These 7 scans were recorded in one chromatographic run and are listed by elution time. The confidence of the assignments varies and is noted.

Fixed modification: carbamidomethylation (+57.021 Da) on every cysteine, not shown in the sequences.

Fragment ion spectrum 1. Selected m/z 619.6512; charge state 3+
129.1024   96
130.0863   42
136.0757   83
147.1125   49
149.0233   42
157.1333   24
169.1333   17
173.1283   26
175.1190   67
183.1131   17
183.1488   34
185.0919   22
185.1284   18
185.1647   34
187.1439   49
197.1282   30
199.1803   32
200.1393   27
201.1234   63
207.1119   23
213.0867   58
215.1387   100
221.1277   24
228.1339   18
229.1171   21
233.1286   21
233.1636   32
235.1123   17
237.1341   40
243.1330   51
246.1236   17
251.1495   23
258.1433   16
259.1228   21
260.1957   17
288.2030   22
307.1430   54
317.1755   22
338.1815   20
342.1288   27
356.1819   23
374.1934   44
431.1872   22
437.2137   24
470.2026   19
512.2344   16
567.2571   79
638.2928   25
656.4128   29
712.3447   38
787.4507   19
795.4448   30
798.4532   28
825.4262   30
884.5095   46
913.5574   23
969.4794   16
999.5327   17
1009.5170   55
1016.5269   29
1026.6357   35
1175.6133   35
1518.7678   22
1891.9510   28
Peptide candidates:
- QYLFLETHICTIYR 0.90
Organism: Schistosoma mansoni
Assignments:
129.1024   96 <?>
130.0863   42 <?>
136.0757   83 <imm. Y>
147.1125   49 <?>
149.0233   42 <?>
157.1333   24 <?>
169.1333   17 <?>
173.1283   26 <?>
175.1190   67 <y1>
183.1131   17 <?>
183.1488   34 <?>
185.0919   22 <?>
185.1284   18 <?>
185.1647   34 <?>
187.1439   49 <?>
197.1282   30 <?>
199.1803   32 <?>
200.1393   27 <?>
201.1234   63 <?>
207.1119   23 <?>
213.0867   58 <?>
215.1387   100 <?>
221.1277   24 <?>
228.1339   18 <?>
229.1171   21 <?>
233.1286   21 <?>
233.1636   32 <?>
235.1123   17 <?>
237.1341   40 <?>
243.1330   51 <?>
246.1236   17 <?>
251.1495   23 <?>
258.1433   16 <?>
259.1228   21 <?>
260.1957   17 <?>
288.2030   22 <?>
307.1430   54 <?>
317.1755   22 <?>
338.1815   20 <y2>
342.1288   27 <?>
356.1819   23 <?>
374.1934   44 <?>
431.1872   22 <?>
437.2137   24 <?>
470.2026   19 <?>
512.2344   16 <?>
567.2571   79 <?>
638.2928   25 <?>
656.4128   29 <?>
712.3447   38 <y5>
787.4507   19 <?>
795.4448   30 <?>
798.4532   28 <?>
825.4262   30 <y6>
884.5095   46 <?>
913.5574   23 <?>
969.4794   16 <?>
999.5327   17 <?>
1009.5170   55 <?>
1016.5269   29 <?>
1026.6357   35 <?>
1175.6133   35 <?>
1518.7678   22 <?>
1891.9510   28 <?>

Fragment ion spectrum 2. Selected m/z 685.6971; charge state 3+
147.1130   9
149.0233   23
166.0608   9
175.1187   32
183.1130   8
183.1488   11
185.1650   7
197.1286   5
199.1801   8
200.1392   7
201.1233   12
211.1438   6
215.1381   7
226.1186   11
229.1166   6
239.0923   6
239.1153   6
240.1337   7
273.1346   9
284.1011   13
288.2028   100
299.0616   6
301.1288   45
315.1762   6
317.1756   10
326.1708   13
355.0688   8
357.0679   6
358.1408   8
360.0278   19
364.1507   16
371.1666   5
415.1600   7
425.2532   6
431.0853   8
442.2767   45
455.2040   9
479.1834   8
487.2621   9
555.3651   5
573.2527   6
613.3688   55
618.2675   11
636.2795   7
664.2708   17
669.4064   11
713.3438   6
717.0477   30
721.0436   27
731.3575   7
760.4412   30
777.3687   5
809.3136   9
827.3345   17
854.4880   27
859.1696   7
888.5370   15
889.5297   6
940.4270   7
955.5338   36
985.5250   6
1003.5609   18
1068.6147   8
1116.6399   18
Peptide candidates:
- QVM[Oxidation]GWIQQLTGQNIPLGR 0.99
Organism: Schistosoma mansoni
Assignments:
147.1130   9 <?>
149.0233   23 <?>
166.0608   9 <?>
175.1187   32 <y1>
183.1130   8 <?>
183.1488   11 <?>
185.1650   7 <?>
197.1286   5 <?>
199.1801   8 <?>
200.1392   7 <a2>
201.1233   12 <?>
211.1438   6 <?>
215.1381   7 <?>
226.1186   11 <?>
229.1166   6 <?>
239.0923   6 <?>
239.1153   6 <?>
240.1337   7 <?>
273.1346   9 <?>
284.1011   13 <?>
288.2028   100 <?>
299.0616   6 <?>
301.1288   45 <?>
315.1762   6 <?>
317.1756   10 <?>
326.1708   13 <?>
355.0688   8 <?>
357.0679   6 <?>
358.1408   8 <b3-NH3>
360.0278   19 <?>
364.1507   16 <?>
371.1666   5 <?>
415.1600   7 <b4-NH3>
425.2532   6 <y4-NH3>
431.0853   8 <?>
442.2767   45 <y4>
455.2040   9 <?>
479.1834   8 <?>
487.2621   9 <?>
555.3651   5 <y5>
573.2527   6 <?>
613.3688   55 <?>
618.2675   11 <b5>
636.2795   7 <?>
664.2708   17 <?>
669.4064   11 <y6>
713.3438   6 <b6-H2O>
717.0477   30 <?>
721.0436   27 <?>
731.3575   7 <b6>
760.4412   30 <?>
777.3687   5 <?>
809.3136   9 <?>
827.3345   17 <?>
854.4880   27 <y8>
859.1696   7 <?>
888.5370   15 <?>
889.5297   6 <?>
940.4270   7 <?>
955.5338   36 <y9>
985.5250   6 <?>
1003.5609   18 <?>
1068.6147   8 <y10>
1116.6399   18 <?>

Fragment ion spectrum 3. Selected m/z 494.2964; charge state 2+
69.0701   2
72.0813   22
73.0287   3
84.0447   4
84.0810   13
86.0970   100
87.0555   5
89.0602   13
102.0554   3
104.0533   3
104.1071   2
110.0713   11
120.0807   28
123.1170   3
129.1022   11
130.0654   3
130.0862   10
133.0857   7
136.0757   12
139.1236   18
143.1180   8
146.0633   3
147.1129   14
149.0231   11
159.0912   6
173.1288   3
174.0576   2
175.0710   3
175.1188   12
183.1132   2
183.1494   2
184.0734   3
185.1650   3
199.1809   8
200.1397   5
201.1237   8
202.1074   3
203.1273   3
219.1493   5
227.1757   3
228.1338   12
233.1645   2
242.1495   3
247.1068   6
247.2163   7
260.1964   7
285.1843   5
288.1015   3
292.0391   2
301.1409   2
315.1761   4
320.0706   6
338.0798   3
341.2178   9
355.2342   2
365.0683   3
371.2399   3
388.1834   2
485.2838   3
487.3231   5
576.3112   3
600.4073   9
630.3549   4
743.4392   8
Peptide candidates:
- [Gln->pyro-Glu]-QYILNIIK 0.98
Organism: Schistosoma mansoni
Assignments:
69.0701   2 <?>
72.0813   22 <?>
73.0287   3 <?>
84.0447   4 <a1>
84.0810   13 <imm. K-NH3>
86.0970   100 <imm. L/I>
87.0555   5 <imm. N>
89.0602   13 <?>
102.0554   3 <?>
104.0533   3 <?>
104.1071   2 <?>
110.0713   11 <?>
120.0807   28 <?>
123.1170   3 <?>
129.1022   11 <y1-H2O>
130.0654   3 <?>
130.0862   10 <y1-NH3>
133.0857   7 <?>
136.0757   12 <imm. Y>
139.1236   18 <?>
143.1180   8 <?>
146.0633   3 <?>
147.1129   14 <y1>
149.0231   11 <?>
159.0912   6 <?>
173.1288   3 <?>
174.0576   2 <?>
175.0710   3 <?>
175.1188   12 <?>
183.1132   2 <?>
183.1494   2 <?>
184.0734   3 <?>
185.1650   3 <?>
199.1809   8 <?>
200.1397   5 <?>
201.1237   8 <?>
202.1074   3 <?>
203.1273   3 <?>
219.1493   5 <?>
227.1757   3 <?>
228.1338   12 <?>
233.1645   2 <?>
242.1495   3 <?>
247.1068   6 <a2>
247.2163   7 <?>
260.1964   7 <y2>
285.1843   5 <?>
288.1015   3 <?>
292.0391   2 <?>
301.1409   2 <?>
315.1761   4 <?>
320.0706   6 <?>
338.0798   3 <?>
341.2178   9 <int ILN>
355.2342   2 <?>
365.0683   3 <?>
371.2399   3 <?>
388.1834   2 <b3>
485.2838   3 <?>
487.3231   5 <y4>
576.3112   3 <?>
600.4073   9 <y5>
630.3549   4 <?>
743.4392   8 <?>

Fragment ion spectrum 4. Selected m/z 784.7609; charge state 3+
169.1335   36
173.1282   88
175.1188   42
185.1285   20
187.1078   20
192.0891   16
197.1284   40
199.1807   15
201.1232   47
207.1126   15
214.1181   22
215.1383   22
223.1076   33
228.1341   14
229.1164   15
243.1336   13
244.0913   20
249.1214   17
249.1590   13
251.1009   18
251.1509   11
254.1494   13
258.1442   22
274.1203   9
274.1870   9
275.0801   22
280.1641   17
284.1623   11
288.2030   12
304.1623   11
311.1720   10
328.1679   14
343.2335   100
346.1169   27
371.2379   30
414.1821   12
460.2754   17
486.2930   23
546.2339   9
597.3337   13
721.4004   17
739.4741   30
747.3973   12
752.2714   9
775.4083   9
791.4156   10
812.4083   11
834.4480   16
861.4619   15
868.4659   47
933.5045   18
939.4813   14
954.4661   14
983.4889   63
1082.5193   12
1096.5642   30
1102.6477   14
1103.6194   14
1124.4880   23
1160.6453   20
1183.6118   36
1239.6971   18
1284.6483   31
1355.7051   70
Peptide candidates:
- SLCNALLNNLHTVYPLSVPVK 0.90
Assignments:
169.1335   36 <?>
173.1282   88 <a2>
175.1188   42 <?>
185.1285   20 <?>
187.1078   20 <?>
192.0891   16 <?>
197.1284   40 <?>
199.1807   15 <?>
201.1232   47 <b2>
207.1126   15 <?>
214.1181   22 <?>
215.1383   22 <?>
223.1076   33 <?>
228.1341   14 <?>
229.1164   15 <?>
243.1336   13 <?>
244.0913   20 <?>
249.1214   17 <?>
249.1590   13 <?>
251.1009   18 <?>
251.1509   11 <?>
254.1494   13 <?>
258.1442   22 <?>
274.1203   9 <?>
274.1870   9 <?>
275.0801   22 <?>
280.1641   17 <?>
284.1623   11 <int SVP>
288.2030   12 <?>
304.1623   11 <?>
311.1720   10 <?>
328.1679   14 <?>
343.2335   100 <y3>
346.1169   27 <int CNA>
371.2379   30 <?>
414.1821   12 <?>
460.2754   17 <?>
486.2930   23 <?>
546.2339   9 <b5>
597.3337   13 <?>
721.4004   17 <?>
739.4741   30 <y7>
747.3973   12 <?>
752.2714   9 <?>
775.4083   9 <?>
791.4156   10 <?>
812.4083   11 <?>
834.4480   16 <?>
861.4619   15 <?>
868.4659   47 <?>
933.5045   18 <?>
939.4813   14 <?>
954.4661   14 <?>
983.4889   63 <?>
1082.5193   12 <?>
1096.5642   30 <?>
1102.6477   14 <y10>
1103.6194   14 <?>
1124.4880   23 <?>
1160.6453   20 <?>
1183.6118   36 <?>
1239.6971   18 <y11>
1284.6483   31 <?>
1355.7051   70 <?>

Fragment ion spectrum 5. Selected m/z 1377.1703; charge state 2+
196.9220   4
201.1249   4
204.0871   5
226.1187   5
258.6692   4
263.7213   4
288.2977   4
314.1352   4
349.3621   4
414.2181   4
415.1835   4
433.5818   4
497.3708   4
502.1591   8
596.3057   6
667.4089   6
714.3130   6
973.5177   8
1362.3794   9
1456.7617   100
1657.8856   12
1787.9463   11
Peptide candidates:
- PTDTYYNLESIPATVDEVVVSGLDR 0.60
Assignments:
196.9220   4 <?>
201.1249   4 <int SI>
204.0871   5 <?>
226.1187   5 <?>
258.6692   4 <?>
263.7213   4 <?>
288.2977   4 <?>
314.1352   4 <b3>
349.3621   4 <?>
414.2181   4 <?>
415.1835   4 <b4>
433.5818   4 <?>
497.3708   4 <?>
502.1591   8 <?>
596.3057   6 <?>
667.4089   6 <?>
714.3130   6 <?>
973.5177   8 <y9>
1362.3794   9 <?>
1456.7617   100 <y14>
1657.8856   12 <?>
1787.9463   11 <?>

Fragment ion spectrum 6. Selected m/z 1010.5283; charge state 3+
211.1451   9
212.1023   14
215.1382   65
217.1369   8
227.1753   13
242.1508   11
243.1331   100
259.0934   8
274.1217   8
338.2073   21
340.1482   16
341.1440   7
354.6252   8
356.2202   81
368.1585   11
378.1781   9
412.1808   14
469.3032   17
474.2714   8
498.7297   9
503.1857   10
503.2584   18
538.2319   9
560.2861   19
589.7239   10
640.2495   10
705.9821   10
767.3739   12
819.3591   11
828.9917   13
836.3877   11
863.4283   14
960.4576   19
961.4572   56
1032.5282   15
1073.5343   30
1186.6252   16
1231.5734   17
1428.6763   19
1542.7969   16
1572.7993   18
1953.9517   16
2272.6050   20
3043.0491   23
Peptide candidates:
- EIILLGFYQPNEALNQLISNAQHEFK 0.90
Organism: Schistosoma mansoni
Assignments:
211.1451   9 <?>
212.1023   14 <int PN>
215.1382   65 <a2>
217.1369   8 <?>
227.1753   13 <int II>
242.1508   11 <int QL>
243.1331   100 <b2>
259.0934   8 <?>
274.1217   8 <?>
338.2073   21 <b3-H2O>
340.1482   16 <?>
341.1440   7 <int PNE>
354.6252   8 <?>
356.2202   81 <b3>
368.1585   11 <int GFY>
378.1781   9 <?>
412.1808   14 <int PNEA>
469.3032   17 <b4>
474.2714   8 <?>
498.7297   9 <?>
503.1857   10 <?>
503.2584   18 <?>
538.2319   9 <?>
560.2861   19 <y4>
589.7239   10 <?>
640.2495   10 <?>
705.9821   10 <?>
767.3739   12 <?>
819.3591   11 <?>
828.9917   13 <?>
836.3877   11 <?>
863.4283   14 <?>
960.4576   19 <y8>
961.4572   56 <?>
1032.5282   15 <y18-NH3++>
1073.5343   30 <y9>
1186.6252   16 <y10>
1231.5734   17 <?>
1428.6763   19 <?>
1542.7969   16 <?>
1572.7993   18 <?>
1953.9517   16 <?>
2272.6050   20 <?>
3043.0491   23 <?>

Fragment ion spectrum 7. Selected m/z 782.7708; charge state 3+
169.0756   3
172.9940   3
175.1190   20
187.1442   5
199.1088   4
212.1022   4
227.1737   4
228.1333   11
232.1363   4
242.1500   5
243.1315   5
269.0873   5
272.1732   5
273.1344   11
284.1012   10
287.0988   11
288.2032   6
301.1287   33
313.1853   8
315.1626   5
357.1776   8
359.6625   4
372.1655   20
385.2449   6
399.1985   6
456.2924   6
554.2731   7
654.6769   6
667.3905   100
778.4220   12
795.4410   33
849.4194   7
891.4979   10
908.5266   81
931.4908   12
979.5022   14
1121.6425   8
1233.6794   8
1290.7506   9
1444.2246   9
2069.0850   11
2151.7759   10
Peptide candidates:
- NWAVSILAQLENVIQPNPALR 0.90
Assignments:
169.0756   3 <?>
172.9940   3 <?>
175.1190   20 <y1>
187.1442   5 <?>
199.1088   4 <?>
212.1022   4 <int PN>
227.1737   4 <int IL>
228.1333   11 <?>
232.1363   4 <?>
242.1500   5 <int QL>
243.1315   5 <int LE>
269.0873   5 <?>
272.1732   5 <?>
273.1344   11 <a2>
284.1012   10 <b2-NH3>
287.0988   11 <?>
288.2032   6 <y2>
301.1287   33 <b2>
313.1853   8 <int LAQ>
315.1626   5 <?>
357.1776   8 <int LEN>
359.6625   4 <?>
372.1655   20 <b3>
385.2449   6 <int SILA>
399.1985   6 <?>
456.2924   6 <y4>
554.2731   7 <?>
654.6769   6 <?>
667.3905   100 <y6>
778.4220   12 <y7-NH3>
795.4410   33 <y7>
849.4194   7 <?>
891.4979   10 <y8-NH3>
908.5266   81 <y8>
931.4908   12 <?>
979.5022   14 <?>
1121.6425   8 <y10>
1233.6794   8 <?>
1290.7506   9 <?>
1444.2246   9 <?>
2069.0850   11 <?>
2151.7759   10 <?>

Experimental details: The sample was taken from Schistosoma mansoni. Sample conditions: material: male posterior third (back end); time: adult, 45 days after mouse infection; sex: male. Proteins were proteolysed with trypsin.